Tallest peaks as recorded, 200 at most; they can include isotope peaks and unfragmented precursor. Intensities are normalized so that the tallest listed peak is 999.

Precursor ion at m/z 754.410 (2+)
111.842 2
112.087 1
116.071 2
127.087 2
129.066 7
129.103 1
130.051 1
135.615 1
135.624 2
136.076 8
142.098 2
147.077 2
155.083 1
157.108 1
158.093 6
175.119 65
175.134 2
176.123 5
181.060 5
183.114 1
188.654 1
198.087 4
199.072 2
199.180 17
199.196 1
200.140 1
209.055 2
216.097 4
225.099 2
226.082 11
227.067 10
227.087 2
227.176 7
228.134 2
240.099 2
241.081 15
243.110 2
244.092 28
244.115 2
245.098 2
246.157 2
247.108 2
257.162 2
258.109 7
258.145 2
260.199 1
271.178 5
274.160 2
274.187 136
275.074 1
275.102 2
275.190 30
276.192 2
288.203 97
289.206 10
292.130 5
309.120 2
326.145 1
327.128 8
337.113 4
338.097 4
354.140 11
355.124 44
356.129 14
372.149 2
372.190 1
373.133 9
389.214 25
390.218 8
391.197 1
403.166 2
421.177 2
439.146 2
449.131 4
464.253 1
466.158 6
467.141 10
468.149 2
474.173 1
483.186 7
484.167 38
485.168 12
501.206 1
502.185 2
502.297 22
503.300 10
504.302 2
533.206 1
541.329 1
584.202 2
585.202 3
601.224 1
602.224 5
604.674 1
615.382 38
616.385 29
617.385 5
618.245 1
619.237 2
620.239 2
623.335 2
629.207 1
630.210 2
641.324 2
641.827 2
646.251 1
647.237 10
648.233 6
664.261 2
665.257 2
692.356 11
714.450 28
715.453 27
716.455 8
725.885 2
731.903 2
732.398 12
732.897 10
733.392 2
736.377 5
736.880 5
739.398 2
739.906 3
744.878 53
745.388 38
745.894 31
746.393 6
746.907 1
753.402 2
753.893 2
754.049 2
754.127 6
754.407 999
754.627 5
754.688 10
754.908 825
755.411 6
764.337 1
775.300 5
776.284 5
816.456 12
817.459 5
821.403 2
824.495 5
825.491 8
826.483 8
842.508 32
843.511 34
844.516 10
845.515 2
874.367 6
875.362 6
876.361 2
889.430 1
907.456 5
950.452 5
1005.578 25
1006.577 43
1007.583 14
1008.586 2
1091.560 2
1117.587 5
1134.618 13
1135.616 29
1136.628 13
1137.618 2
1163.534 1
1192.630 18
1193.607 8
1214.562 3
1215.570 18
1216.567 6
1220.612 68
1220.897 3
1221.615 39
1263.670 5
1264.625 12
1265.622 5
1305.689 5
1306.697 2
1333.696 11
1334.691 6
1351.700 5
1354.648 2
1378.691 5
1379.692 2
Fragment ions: immonium R-NH3 = 112.087 | y1-H2O = 157.108 | y1-NH3 = 158.093 | y1 = 175.119 | y1 isotope = 176.123 | a2 = 199.180 | b2 = 227.176 | y2-NH3 = 271.178 | y2 = 288.203 | y2 isotope = 289.206 | b5 = 541.329 | y11++ = 641.324 | y11++ isotope = 641.827 | b6 = 692.356 | parent++ = 754.407 | parent++ isotope = 754.908 | parent++ 2nd isotope = 755.411 | y7 = 816.456 | y7 isotope = 817.459 | b8-H2O = 889.430 | b8 = 907.456 | y8-NH3 = 950.452 | b10 = 1091.560 | b11 = 1220.612 | b11 isotope = 1221.615 | b12 = 1333.696 | b12 isotope = 1334.691
Assignment: LITNVESQLAEIR plus a sodium ion in place of a proton (+21.982 Da), site not determined [85%] / anything else [15%]
Measured neutral mass: 1506.805 Da

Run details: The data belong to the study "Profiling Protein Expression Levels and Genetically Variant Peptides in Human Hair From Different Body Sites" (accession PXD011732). Origin (species): Homo sapiens. The digestion used trypsin. The instrument in this experiment was Q Exactive; ions were fragmented by HCD.